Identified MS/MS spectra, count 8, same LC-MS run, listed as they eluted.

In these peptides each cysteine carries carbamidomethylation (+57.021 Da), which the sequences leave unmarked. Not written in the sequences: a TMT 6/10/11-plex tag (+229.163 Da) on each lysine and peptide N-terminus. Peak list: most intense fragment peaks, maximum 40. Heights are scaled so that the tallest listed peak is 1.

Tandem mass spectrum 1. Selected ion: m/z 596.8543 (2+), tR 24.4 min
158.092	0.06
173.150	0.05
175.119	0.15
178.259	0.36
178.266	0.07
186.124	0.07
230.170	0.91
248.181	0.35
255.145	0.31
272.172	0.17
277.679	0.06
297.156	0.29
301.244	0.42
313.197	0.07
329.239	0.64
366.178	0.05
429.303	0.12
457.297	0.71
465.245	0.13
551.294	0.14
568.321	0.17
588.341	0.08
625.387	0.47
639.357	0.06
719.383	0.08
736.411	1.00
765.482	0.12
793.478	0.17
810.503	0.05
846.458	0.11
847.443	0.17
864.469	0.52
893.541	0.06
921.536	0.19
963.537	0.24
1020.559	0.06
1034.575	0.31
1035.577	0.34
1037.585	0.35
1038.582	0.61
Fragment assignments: {"175.119": "y1", "272.172": "y2", "568.321": "y5", "639.357": "y6", "736.411": "y7", "864.469": "y8", "329.239": "b1", "457.297": "b2", "625.387": "b4", "793.478": "b6", "921.536": "b7", "158.092": "y1-NH3", "255.145": "y2-NH3", "551.294": "y5-NH3", "719.383": "y7-NH3", "847.443": "y8-NH3", "301.244": "a1", "429.303": "a2", "765.482": "a6", "893.541": "a7", "588.341": "p-NH3^2", "297.156": "internal QPA", "465.245": "internal PAPAQ", "230.170": "cleaved tag"}
Leading candidate: VQPAPAQPR, confident
Elemental formula: C50[13C]4H90N15[15N]O14
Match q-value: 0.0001
Measured neutral mass: 1191.694 Da

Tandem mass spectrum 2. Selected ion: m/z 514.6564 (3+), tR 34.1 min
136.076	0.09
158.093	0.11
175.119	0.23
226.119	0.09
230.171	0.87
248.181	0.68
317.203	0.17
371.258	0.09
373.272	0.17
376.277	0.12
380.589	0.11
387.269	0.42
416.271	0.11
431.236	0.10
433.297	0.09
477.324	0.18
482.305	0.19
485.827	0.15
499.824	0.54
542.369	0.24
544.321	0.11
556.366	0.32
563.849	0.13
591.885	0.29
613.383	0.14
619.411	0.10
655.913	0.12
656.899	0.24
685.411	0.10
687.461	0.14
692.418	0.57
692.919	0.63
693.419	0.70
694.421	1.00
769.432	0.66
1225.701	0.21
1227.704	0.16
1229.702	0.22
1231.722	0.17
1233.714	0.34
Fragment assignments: {"175.119": "y1", "431.236": "y4", "544.321": "y5", "769.432": "y7", "563.849": "y8^2", "613.383": "y9^2", "317.203": "b1", "416.271": "b2", "387.269": "b3^2", "499.824": "b5^2", "556.366": "b6^2", "591.885": "b7^2", "655.913": "b8^2", "158.093": "y1-NH3", "230.171": "cleaved tag"}
Leading candidate: SVKPQLAQGR, confident
Elemental formula: C62[13C]8H122N18[15N]2O18
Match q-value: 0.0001
Measured neutral mass: 1540.947 Da

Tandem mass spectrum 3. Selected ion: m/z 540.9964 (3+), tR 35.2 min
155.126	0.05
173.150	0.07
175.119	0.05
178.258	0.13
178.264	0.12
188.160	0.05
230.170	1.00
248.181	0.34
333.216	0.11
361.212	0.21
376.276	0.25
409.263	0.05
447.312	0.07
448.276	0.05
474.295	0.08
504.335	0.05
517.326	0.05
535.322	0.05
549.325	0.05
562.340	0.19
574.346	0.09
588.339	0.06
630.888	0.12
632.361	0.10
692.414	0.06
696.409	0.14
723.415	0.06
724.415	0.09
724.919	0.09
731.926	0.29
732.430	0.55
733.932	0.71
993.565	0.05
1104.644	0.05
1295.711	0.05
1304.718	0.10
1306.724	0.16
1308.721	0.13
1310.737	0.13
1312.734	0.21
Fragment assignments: {"376.276": "y1", "562.340": "y3", "517.326": "y5^2", "574.346": "y6^2", "630.888": "y7^2", "361.212": "b1", "474.295": "b2", "588.339": "b3", "333.216": "a1", "535.322": "p-NH3^3", "230.170": "cleaved tag"}
Leading candidate: MINNKGEK, confident
Elemental formula: C62[13C]12H128N15[15N]3O19S
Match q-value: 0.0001
Measured neutral mass: 1619.967 Da

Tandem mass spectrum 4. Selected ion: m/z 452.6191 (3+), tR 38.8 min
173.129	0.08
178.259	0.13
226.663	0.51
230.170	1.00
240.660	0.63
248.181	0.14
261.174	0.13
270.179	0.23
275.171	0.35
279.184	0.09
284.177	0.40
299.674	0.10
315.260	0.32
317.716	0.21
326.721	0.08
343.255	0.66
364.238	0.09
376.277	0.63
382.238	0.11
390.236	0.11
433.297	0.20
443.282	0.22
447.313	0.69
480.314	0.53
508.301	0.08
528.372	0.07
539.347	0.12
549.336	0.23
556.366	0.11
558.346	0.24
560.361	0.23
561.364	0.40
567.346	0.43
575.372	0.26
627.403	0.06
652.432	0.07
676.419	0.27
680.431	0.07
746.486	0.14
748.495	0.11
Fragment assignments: {"376.277": "y1", "447.313": "y2", "575.372": "y3", "676.419": "y4", "343.255": "b1", "480.314": "b2", "240.660": "b2^2", "567.346": "b3", "284.177": "b3^2", "680.431": "b4", "558.346": "y3-NH3", "549.336": "b3-H2O", "275.171": "b3-H2O^2", "382.238": "b5-H2O^2", "315.260": "a1", "539.347": "a3", "652.432": "a4", "230.170": "cleaved tag"}
Leading candidate: LHSLTQAK, confident
Elemental formula: C55[13C]8H108N14[15N]2O16
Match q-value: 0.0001
Measured neutral mass: 1354.835 Da

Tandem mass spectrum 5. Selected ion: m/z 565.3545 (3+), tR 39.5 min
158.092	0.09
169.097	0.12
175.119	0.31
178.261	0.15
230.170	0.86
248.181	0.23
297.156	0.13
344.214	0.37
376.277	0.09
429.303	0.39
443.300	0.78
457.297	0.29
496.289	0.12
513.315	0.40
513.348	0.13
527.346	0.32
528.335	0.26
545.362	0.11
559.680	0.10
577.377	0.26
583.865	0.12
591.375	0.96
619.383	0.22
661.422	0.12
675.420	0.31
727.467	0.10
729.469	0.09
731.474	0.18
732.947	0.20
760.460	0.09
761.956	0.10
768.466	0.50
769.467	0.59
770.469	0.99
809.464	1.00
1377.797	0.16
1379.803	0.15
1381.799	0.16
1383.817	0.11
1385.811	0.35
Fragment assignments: {"175.119": "y1", "513.315": "y5", "809.464": "y8", "583.865": "y9^2", "619.383": "y10^2", "344.214": "b1", "457.297": "b2", "528.335": "b3", "443.300": "b4^2", "527.346": "b6^2", "591.375": "b7^2", "675.420": "b9^2", "158.092": "y1-NH3", "496.289": "y5-NH3", "429.303": "a2", "559.680": "p-NH3^3", "169.097": "internal PA", "297.156": "internal PAQ", "230.170": "cleaved tag"}
Leading candidate: NIAKPAQPALGR, confident
Elemental formula: C70[13C]8H134N20[15N]2O19
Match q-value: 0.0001
Measured neutral mass: 1693.042 Da

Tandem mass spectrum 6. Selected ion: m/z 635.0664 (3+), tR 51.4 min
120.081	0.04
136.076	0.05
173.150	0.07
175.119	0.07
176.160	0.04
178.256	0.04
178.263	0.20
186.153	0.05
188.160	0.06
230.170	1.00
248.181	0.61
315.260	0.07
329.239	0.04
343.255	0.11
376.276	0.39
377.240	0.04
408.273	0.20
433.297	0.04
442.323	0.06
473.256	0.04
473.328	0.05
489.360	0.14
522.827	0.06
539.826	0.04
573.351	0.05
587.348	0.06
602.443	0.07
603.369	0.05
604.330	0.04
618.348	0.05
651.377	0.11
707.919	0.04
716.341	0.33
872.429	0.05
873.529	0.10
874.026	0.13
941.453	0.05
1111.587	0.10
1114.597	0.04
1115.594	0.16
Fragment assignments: {"376.276": "y1", "489.360": "y2", "602.443": "y3", "343.255": "b1", "408.273": "b3^2", "522.827": "b5^2", "587.348": "b6^2", "651.377": "b7^2", "707.919": "b8^2", "315.260": "a1", "230.170": "cleaved tag"}
Leading candidate: LKDTQEQLLK, confident
Elemental formula: C77[13C]12H154N17[15N]3O24
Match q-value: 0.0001
Measured neutral mass: 1902.177 Da

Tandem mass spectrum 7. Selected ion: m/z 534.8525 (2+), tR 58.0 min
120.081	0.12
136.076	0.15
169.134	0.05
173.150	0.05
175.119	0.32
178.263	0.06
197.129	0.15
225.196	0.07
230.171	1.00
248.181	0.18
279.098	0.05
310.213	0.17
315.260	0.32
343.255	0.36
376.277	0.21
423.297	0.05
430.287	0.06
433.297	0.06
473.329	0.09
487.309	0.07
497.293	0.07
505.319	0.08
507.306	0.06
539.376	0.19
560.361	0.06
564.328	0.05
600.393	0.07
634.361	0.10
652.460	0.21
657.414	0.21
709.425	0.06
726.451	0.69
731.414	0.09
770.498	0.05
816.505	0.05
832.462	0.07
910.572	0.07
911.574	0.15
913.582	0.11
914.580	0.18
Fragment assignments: {"175.119": "y1", "726.451": "y6", "343.255": "b1", "539.376": "b3", "652.460": "b4", "709.425": "y6-NH3", "315.260": "a1", "310.213": "internal PVI", "423.297": "internal PVII", "230.171": "cleaved tag"}
Leading candidate: IPVIIER, probable
Elemental formula: C47[13C]4H90N11[15N]O12
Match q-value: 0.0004
Measured neutral mass: 1067.690 Da

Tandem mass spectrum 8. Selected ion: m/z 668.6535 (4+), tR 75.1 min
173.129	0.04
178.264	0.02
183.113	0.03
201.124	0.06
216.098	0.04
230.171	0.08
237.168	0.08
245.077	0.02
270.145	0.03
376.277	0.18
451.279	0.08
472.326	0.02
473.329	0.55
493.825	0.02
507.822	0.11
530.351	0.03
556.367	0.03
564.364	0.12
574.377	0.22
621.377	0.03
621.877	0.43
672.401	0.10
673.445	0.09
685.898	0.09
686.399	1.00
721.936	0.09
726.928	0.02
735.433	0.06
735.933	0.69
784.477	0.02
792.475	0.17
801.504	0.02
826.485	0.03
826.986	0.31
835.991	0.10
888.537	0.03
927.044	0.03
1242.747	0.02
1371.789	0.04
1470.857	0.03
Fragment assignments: {"376.277": "y1", "473.329": "y2", "237.168": "y2^2", "574.377": "y3", "673.445": "y4", "801.504": "y5", "888.537": "y6", "451.279": "b4^2", "507.822": "b5^2", "564.364": "b6^2", "1242.747": "b7", "621.877": "b7^2", "1371.789": "b8", "686.399": "b8^2", "1470.857": "b9", "735.933": "b9^2", "792.475": "b10^2", "835.991": "b11^2", "556.367": "y3-H2O", "784.477": "y5-NH3", "726.928": "b9-H2O^2", "826.986": "b11-H2O^2", "927.044": "b13-H2O^2", "173.129": "internal IS-CO", "183.113": "internal IS-H2O", "201.124": "internal IS", "216.098": "internal SQ", "245.077": "internal DE", "230.171": "cleaved tag"}
Leading candidate: AKNEILDEVISLSQVTPK, confident
Elemental formula: C111[13C]12H210N25[15N]3O36
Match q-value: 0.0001
Measured neutral mass: 2670.585 Da

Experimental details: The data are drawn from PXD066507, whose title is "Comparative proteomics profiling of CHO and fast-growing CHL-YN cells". Sample origin: Cricetulus griseus. RIPA lysis, DTT/iodoacetamide, SP3 cleanup, on-bead trypsin digestion, TMT10plex labelling, pooling, basic reversed-phase fractionation into 24 fractions; nanoLC C18 90 min gradient, Orbitrap Fusion Lumos, data-dependent top-15 HCD MS2. Experimental condition: tmt channels: CHO-K1-IgG cells, CHL-YN-IgG cells, lung tissue (triplicates); fraction: 24. Peptides were produced with trypsin as the protease. The instrument was Orbitrap Fusion Lumos, and the fragmentation method was HCD.